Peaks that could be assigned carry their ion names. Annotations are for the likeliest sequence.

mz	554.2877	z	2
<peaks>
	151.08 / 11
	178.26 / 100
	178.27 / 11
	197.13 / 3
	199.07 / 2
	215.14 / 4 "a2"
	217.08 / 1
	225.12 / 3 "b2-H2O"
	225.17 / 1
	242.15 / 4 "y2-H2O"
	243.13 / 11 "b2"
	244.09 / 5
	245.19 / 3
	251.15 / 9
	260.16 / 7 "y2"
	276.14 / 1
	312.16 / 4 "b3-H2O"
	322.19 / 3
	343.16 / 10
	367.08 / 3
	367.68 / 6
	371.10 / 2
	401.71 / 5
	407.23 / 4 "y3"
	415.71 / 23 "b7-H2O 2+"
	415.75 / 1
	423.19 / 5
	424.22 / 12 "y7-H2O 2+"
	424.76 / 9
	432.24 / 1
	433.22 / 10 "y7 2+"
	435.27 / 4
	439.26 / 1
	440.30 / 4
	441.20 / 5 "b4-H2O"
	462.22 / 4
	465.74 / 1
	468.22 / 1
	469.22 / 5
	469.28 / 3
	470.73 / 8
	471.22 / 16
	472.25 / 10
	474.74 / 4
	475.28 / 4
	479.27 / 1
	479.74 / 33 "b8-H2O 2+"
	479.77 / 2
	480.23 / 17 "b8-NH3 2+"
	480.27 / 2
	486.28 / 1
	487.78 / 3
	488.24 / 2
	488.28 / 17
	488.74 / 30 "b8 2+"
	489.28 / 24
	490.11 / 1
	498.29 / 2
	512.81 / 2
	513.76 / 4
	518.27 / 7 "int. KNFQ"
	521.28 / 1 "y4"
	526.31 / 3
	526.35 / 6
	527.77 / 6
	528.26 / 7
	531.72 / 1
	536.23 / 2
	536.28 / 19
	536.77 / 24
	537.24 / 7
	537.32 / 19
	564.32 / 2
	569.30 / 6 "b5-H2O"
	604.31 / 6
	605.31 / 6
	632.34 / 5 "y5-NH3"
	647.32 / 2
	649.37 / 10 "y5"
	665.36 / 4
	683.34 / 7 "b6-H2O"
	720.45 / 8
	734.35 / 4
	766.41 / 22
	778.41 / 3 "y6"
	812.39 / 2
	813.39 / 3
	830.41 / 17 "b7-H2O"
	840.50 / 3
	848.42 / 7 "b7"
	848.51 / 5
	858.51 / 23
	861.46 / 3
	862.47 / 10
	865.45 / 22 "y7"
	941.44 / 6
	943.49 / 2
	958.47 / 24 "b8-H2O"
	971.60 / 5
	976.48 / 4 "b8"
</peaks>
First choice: ELSEKNFQL 0.99
Modifications: none
Molecular formula: C49H78N12O17
Calculated mass: 1106.5608 Da
Error: +0.1 ppm
Bond coverage: 7 of 8
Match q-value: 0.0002
Protein: Proteasome maturation protein (POMP, Q9Y244)
Residues: 49-57
Taxon: Homo sapiens
Order not shown by the fragments: E1-L2
Looks chimeric with: NEVTTEIRF, charge 2, m/z 554.79; its peaks: b2 244.09, y2 322.19, b3 343.16, y3 435.27, y4 564.32, y5 665.36, y6 766.41, b8 943.49

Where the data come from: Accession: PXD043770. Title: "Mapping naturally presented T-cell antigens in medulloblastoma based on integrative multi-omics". The biological source of the sample is Homo sapiens. Sample details: material: brain tumor tissue; clinical group: medulloblastoma; extract: HLA class I immunoprecipitation (W6/32). The peptides were measured without protease digestion. For these measurements the instrument was Orbitrap Fusion Lumos and fragmentation was done by CID.